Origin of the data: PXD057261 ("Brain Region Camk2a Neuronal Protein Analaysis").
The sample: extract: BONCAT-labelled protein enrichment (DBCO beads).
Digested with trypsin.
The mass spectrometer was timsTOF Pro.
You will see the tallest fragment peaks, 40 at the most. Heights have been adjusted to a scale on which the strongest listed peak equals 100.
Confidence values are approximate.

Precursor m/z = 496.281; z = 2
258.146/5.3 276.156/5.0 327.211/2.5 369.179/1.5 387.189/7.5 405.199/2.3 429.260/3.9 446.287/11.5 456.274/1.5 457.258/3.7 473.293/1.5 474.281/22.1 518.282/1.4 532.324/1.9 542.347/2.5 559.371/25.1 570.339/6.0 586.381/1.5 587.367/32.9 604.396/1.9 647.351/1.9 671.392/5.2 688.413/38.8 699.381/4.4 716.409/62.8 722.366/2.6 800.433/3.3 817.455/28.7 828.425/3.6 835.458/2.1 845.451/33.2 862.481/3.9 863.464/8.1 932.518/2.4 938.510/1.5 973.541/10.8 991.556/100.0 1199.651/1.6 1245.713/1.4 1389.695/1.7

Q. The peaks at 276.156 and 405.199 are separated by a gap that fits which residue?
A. Gap: 129.043 | Match: glutamate (E) | Residue mass: 129.043

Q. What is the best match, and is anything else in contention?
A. {"RLGFLEEK": "99%"}

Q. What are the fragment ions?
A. {"276.156": "y2 +EK", "405.199": "y3 +E", "518.282": "y4 +L", "722.366": "y6 +GF", "835.458": "y7 +L", "327.211": "b3 +RLG", "474.281": "b4 +F", "587.367": "b5 +L", "716.409": "b6 +E", "845.451": "b7 +E", "258.146": "y2-H2O", "387.189": "y3-H2O", "817.455": "y7-H2O", "456.274": "b4-H2O", "457.258": "b4-NH3", "570.339": "b5-NH3", "699.381": "b6-NH3", "828.425": "b7-NH3", "446.287": "a4", "559.371": "a5", "688.413": "a6", "991.556": "precursor"}